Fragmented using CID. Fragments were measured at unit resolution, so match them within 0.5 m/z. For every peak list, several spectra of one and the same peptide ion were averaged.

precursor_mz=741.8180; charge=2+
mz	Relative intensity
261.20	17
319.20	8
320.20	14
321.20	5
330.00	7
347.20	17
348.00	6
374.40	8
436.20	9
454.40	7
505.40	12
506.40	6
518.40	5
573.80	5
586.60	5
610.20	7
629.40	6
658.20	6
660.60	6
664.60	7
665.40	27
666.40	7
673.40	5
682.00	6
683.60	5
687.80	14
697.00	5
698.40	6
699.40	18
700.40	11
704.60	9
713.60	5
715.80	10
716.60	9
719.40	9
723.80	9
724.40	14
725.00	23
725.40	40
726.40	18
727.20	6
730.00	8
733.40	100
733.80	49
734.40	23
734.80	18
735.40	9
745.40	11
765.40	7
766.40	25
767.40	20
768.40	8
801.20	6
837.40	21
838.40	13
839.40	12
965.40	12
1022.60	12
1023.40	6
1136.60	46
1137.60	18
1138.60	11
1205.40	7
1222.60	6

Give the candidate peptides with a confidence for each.
WC[+57.0215]NGQATC[+57.0215]MINK
Confidence: high

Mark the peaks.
{"261.20": "y2+", "319.20": "a2+", "347.20": "b2+", "374.40": "y3+", "505.40": "y4+", "518.40": "b4+", "629.40": "b5-NH3+", "665.40": "y5+", "666.40": "y5+ isotope", "699.40": "b6-H2O+", "733.80": "p-NH3++", "766.40": "y6+", "837.40": "y7+", "838.40": "y7+ isotope", "965.40": "y8+", "1022.60": "y9+", "1023.40": "y9+ isotope", "1136.60": "y10+", "1137.60": "y10+ isotope", "1222.60": "b10+"}